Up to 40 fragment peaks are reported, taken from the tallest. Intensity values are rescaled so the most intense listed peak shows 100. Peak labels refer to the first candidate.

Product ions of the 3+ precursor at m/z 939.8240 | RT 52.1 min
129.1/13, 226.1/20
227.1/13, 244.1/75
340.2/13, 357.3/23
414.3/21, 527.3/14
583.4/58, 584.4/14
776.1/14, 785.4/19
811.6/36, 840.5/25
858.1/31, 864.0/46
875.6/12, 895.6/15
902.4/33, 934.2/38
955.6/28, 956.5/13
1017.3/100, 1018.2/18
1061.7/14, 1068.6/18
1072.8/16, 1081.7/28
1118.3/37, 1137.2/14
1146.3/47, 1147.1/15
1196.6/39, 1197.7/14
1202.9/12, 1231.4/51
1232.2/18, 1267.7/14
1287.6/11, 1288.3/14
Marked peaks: 244.1: y2 +PK, 357.3: y3 +L, 583.4: y5 +PE, 840.5: y8 +SGI, 955.6: y9 +D, 1068.6: y10 +L, 1267.7: y13 +AGA, 1017.3: y20++, 1081.7: y21++ +E, 1146.3: y22++ +E, 1202.9: y23++ +L, 864.0: y25+++ +QG, 902.4: y26+++ +D, 414.3: b4, 527.3: b5 +L, 785.4: b7 +EE, 776.1: b14++, 875.6: b17++ +AGA, 1061.7: b21++, 1118.3: b22++ +I, 1287.6: b25++ +PEL, 129.1: y1-H2O, 226.1: y2-H2O, 1072.8: y21-H2O++, 1137.2: y22-H2O++, 340.2: b3-NH3 or y3-NH3, 811.6: y16++ or b15++, 1196.6: b11 or y12, 1231.4: y24++ or b24++, 934.2: p-H2O+++, 584.4: y5 isotope, 956.5: y9 isotope
Best match: IDQGLEEPGKEPKEAGALDSGIPELPK
Reliability: high
Next best: none close
PTMs: none
Molecular formula: C123H201N31O44
Precursor error: +2.1 ppm
Explained intensity: 87%
Cleavages seen: 14 of 26
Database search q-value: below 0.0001
Protein: Nestin (Nes, Q6P5H2)
Protein positions: 1390-1416
Species: Mus musculus
Observed mass: 2816.450 Da
Residues the ladder does not order: Q3-G4, P8-E14, A15-A17, S20-G21, P23-E24, P26-K27

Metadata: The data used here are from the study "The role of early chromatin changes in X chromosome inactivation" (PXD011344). The biological source of the sample is Mus musculus. Conditions of this sample: strain: TX1072 female embryonic stem cell line or derived clone; material: embryonic stem cell nuclear extract; extract: anti-FLAG immunoprecipitation, on-bead digest. The protease here was trypsin. These are HCD spectra acquired on Orbitrap Fusion. Fragments were measured at unit resolution, so match them within 0.5 m/z.